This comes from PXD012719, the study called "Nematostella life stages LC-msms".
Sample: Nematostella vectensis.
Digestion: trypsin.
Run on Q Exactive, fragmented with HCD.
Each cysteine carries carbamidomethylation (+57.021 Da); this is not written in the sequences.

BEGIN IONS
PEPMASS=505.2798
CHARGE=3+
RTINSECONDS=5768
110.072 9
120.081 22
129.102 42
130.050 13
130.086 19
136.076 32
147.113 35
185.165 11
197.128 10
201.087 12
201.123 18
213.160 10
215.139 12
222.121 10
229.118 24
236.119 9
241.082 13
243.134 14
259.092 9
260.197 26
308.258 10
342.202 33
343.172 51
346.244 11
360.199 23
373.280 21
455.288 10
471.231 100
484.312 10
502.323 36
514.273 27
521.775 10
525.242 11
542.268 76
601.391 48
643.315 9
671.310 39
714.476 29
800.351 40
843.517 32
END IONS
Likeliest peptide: LDGAEADQIIDLLK
Certainty: 0.90
Molecular formula: C66H112N16O24 | Monoisotopic mass: 1512.8035 Da | Cleavages seen: 6 of 13 | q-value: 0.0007 | Protein match: EF-hand domain-containing protein (NEMVEDRAFT_v1g211472, A7SFH0) | Protein positions: 96-109 | Measured neutral mass: 1512.818 Da
Labelled peaks: 147.113: y1, 260.197: y2, 373.280: y3, 601.391: y5, 714.476: y6, 229.118: b2, 129.102: y1-H2O, 130.086: y1-NH3, 201.123: a2, 342.202: int(IID), 455.288: int(IIDL)